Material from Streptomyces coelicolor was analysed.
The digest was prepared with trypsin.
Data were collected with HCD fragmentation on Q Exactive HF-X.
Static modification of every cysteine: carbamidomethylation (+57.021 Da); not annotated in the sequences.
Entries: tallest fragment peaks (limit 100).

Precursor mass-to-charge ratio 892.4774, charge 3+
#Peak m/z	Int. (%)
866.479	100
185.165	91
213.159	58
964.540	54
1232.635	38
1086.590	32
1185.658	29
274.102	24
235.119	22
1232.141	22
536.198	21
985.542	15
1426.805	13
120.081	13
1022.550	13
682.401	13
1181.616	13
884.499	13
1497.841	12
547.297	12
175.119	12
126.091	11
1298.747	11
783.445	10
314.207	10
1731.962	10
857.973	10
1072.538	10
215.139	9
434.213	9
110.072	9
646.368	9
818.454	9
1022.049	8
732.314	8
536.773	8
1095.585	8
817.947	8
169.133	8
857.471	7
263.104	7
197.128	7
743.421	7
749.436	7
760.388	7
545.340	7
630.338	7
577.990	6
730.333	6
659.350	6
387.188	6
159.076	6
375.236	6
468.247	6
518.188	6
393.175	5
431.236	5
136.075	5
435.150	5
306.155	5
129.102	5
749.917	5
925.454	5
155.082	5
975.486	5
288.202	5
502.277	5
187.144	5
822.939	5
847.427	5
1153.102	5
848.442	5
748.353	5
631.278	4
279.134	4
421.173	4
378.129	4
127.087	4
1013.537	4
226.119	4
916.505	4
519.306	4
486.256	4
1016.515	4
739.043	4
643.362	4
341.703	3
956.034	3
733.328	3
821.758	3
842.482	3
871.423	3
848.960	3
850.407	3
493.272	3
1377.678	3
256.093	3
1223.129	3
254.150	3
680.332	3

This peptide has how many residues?
It has 24 residues.

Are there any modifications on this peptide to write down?
Yes, the peptide carries acetylation on K21.

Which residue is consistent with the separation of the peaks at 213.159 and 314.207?
The interval measures 101.048 and matches threonine (T), residue mass 101.048.

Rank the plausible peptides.
VLTGDFDPVPHAQIVTTTTHK[Acetyl]SLR
Assignment confidence: near certain, 99%

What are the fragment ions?
110.072 H immonium, 120.081 F immonium, 126.091 K(ac)-NH3 immonium, 159.076 int. TG, 169.133 int. PV-CO, 175.119 y1, 185.165 a2, 187.144 int. LT-CO, 197.128 int. PV, 213.159 b2, 215.139 int. LT, 235.119 int. PH, 256.093 int. TGD-H2O, 263.104 int. DF, 274.102 int. TGD, 288.202 y2, 306.155 int. PHA, 314.207 b3, 341.703 y5(2+), 375.236 y3, 378.129 int. DFD, 387.188 int. LTGD, 421.173 int. TGDF, 434.213 int. PHAQ, 435.150 int. GDFD, 468.247 b5-H2O, 486.256 b5, 493.272 y8(2+), 502.277 int. PVPHA, 545.340 y4, 547.297 int. PHAQI, 630.338 int. PVPHAQ, 646.368 int. PHAQIV, 680.332 b13-H2O(2+), 682.401 y5, 730.333 b7-H2O, 748.353 b7, 783.445 y6, 817.947 y14(2+), 818.454 y14(2+) isotope, 821.758 y22(3+), 857.471 y15-H2O(2+), 857.973 y15-NH3(2+), 866.479 y15(2+), 884.499 y7, 956.034 y17-NH3(2+), 964.540 y17(2+), 985.542 y8, 1013.537 y18-NH3(2+), 1022.049 y18(2+), 1022.550 y18(2+) isotope, 1086.590 y9, 1095.585 y19(2+), 1153.102 y20(2+), 1181.616 y21(2+), 1185.658 y10, 1223.129 y22-H2O(2+), 1232.141 y22(2+), 1232.635 y22(2+) isotope, 1298.747 y11, 1377.678 b13, 1426.805 y12, 1497.841 y13, 1731.962 y15